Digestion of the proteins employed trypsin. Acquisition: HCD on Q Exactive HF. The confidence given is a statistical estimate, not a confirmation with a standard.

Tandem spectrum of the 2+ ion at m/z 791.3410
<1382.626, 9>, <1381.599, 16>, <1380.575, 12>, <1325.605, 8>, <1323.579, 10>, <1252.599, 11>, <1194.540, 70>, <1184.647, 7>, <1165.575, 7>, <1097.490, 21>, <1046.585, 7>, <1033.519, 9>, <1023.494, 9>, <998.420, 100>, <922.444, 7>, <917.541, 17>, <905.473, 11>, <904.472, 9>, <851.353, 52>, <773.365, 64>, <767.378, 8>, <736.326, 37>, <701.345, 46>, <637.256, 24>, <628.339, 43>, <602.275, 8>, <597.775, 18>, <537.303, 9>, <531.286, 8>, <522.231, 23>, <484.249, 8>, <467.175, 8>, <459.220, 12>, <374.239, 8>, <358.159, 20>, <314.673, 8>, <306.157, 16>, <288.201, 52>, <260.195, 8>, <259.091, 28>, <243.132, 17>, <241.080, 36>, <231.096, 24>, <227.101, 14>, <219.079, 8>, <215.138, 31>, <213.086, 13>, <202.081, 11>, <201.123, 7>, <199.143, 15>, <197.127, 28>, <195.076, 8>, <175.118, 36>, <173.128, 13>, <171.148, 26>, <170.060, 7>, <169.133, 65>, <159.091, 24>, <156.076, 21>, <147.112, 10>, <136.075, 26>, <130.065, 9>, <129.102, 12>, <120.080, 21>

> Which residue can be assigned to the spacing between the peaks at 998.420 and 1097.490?
Observed difference: 99.070. Matching residue: valine (V). Residue mass: 99.068.

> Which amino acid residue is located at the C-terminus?
Arginine [R].

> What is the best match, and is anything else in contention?
#1 EEEPVFDVDSEMR: secure, 99%

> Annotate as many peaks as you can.
imm. F = 120.08, y1 = 175.12, a2 = 231.10, b2-H2O = 241.08, b2 = 259.09, y2 = 306.16, int(PVFD) = 459.22, b4-H2O = 467.18, y4 = 522.23, y10^2 = 597.78, y5 = 637.26, y6 = 736.33, y7 = 851.35, y8 = 998.42, y9 = 1097.49, y10 = 1194.54, y11 = 1323.58
Probably co-isolated: IEDMAMM[Oxidation]THLHEPAVLYNLK [z=3] - y1 = 147.11, b2 = 243.13, y2 = 260.20, b3 = 358.16, y3 = 374.24, y4 = 537.30, y8 = 917.54, y9 = 1046.59